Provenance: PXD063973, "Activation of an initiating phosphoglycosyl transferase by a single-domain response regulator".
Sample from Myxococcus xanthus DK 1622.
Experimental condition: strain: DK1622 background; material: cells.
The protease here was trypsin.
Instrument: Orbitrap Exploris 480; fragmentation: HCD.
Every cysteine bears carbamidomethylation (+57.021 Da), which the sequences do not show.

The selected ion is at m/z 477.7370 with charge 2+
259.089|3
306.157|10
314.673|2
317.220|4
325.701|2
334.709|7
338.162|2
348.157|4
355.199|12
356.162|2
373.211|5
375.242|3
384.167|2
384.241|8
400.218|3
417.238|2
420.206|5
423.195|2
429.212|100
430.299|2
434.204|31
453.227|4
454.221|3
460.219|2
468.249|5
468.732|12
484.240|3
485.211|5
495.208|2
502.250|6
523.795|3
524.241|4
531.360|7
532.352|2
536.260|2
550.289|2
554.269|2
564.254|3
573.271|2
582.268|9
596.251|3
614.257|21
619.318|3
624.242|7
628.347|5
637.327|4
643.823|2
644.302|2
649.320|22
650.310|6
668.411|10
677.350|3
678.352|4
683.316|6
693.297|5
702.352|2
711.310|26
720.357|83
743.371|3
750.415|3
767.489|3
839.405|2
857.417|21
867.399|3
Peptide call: PHAFEEPK, 0.99
Precursor error: -1.3 ppm | Matched intensity: 64% | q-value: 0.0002 | Organism: Myxococcus xanthus | Observed mass: 953.459 Da | Peptide ends: one end was not made by the enzyme | Stretches of unproven order: P7-K8
Marked peaks: 306.157 (b(3)), 348.157 (AFE internal), 355.199 (y(3)-H2O), 356.162 (b(6)++), 373.211 (y(3)), 420.206 (y(7)-H2O++), 429.212 (y(7)++), 453.227 (b(4)), 468.732 (p-H2O++), 484.240 (y(4)-H2O), 502.250 (y(4)), 554.269 (a(5)), 564.254 (b(5)-H2O), 582.268 (b(5)), 649.320 (y(5)), 683.316 (a(6)), 693.297 (b(6)-H2O), 702.352 (y(6)-H2O), 711.310 (b(6)), 720.357 (y(6)), 839.405 (y(7)-H2O), 857.417 (y(7))